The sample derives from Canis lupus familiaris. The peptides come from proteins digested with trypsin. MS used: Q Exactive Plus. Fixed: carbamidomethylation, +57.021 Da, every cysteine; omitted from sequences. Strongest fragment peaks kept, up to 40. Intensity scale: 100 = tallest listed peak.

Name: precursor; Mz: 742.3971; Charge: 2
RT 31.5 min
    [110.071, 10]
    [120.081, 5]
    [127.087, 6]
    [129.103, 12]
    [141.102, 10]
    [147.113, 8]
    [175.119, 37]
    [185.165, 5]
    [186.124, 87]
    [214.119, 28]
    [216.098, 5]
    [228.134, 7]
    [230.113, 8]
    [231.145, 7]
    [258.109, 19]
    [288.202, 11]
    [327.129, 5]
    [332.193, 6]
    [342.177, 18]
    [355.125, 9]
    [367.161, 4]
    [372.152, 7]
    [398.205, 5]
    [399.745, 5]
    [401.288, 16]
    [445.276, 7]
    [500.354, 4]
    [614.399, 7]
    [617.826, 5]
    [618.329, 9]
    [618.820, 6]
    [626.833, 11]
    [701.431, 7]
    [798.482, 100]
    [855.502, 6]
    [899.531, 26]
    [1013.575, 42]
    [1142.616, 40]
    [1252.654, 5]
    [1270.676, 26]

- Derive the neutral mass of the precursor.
  1482.780 Da, from (m/z − 1.00728) × 2.

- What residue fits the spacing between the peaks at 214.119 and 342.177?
  The distance between the peaks is 128.058, which fits the residue mass of glutamine (Q), 128.059.

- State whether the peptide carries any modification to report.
  No, none to report.

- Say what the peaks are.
  175.119 is y1 +R | 288.202 is y2 +I | 401.288 is y3 +L | 500.354 is y4 +V | 614.399 is y5 +N | 701.431 is y6 +S | 798.482 is y7 +P | 399.745 is y7++ | 899.531 is y8 +T | 1013.575 is y9 +N | 1142.616 is y10 +E | 1270.676 is y11 +Q | 214.119 is b2 +NV | 342.177 is b3 +Q | 1252.654 is y11-H2O | 626.833 is y11-H2O++ | 186.124 is a2 | 216.098 is internal-NT | 228.134 is internal-VQ | 230.113 is internal-QE-CO | 258.109 is internal-QE | 372.152 is internal-QEN | 398.205 is internal-PSNV

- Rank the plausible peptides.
  NVQENTPSNVLIR
Reliability: near certain

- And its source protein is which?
  Aminopeptidase N (ANPEP, P79143), residues 295 to 307.

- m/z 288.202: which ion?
  The ion y2 accounts for m/z 288.202: the last 2 residues (IR), charge 1+.

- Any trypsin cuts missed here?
  No.

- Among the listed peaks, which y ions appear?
  y1, y2, y3, y4, y5, y6, y7, y8, y9, y10 and y11.